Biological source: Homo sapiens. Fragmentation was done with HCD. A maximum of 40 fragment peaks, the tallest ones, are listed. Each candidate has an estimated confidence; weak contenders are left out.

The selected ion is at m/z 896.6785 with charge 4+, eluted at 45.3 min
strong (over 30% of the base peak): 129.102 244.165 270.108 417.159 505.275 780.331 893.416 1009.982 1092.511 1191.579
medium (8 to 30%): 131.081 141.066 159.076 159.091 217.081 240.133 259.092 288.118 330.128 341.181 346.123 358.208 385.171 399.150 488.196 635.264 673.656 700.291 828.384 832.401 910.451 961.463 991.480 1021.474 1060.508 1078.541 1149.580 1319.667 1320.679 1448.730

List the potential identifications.
ASEEAFVKESKEETPGTEWEKVAQLC(cam)DFNPK
P(correct): 99%
Other contenders: none close

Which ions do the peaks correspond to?
244.165 = y2, 129.102 = y1-H2O, 1092.511 = y9, 1009.982 = y17++, 270.108 = b3-H2O, 505.275 = y4, 780.331 = y6, 1191.579 = y10, 417.159 = b4, 893.416 = y7, 1021.474 = y8, 159.076 = b2, 700.291 = internal PGTEWE, 488.196 = b5, 346.123 = internal SEE, 1060.508 = y18++, 673.656 = y17+++, 259.092 = internal EE, 1320.679 = y11 M+1, 131.081 = a2, 385.171 = internal ETPG, 141.066 = b2-H2O, 1319.667 = y11, 217.081 = internal SE, 635.264 = b6, 399.150 = b4-H2O, 358.208 = y3, 159.091 = immonium W, 330.128 = internal EEA, 288.118 = b3, 341.181 = y3-NH3, 961.463 = y16++

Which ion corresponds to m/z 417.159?
m/z 417.159 represents b4, namely the first 4 residues (ASEE), charge 1+.